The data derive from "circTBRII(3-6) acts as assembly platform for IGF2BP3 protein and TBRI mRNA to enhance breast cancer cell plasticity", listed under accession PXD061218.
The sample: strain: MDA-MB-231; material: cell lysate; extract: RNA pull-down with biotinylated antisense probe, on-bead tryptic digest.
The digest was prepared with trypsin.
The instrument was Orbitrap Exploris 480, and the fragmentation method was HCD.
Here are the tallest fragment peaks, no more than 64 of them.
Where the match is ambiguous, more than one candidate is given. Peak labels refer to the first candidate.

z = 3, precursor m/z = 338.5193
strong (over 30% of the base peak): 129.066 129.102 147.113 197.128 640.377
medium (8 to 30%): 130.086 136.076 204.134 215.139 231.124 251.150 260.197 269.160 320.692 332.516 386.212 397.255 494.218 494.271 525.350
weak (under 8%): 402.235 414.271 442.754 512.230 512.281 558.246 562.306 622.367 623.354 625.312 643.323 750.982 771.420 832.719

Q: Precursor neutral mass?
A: 1012.536 Da, where the mass equals 3 times (m/z − 1.00728).

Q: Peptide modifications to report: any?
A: No modification to report.

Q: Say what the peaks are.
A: 129.102 y1-18 | 130.086 y1-17 | 147.113 y1 | 215.139 a2 | 251.150 int(HL) | 260.197 y2 | 320.692 y5^2+ | 332.516 prec-18^3+ | 386.212 y6^2+ | 397.255 y3 | 442.754 y7^2+ | 494.271 int(DKHL) | 512.230 int(MDKH) | 525.350 y4 | 622.367 y5-18 | 623.354 y5-17 | 640.377 y5 | 771.420 y6

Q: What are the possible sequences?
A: EIMDKHLK, very strong, 99%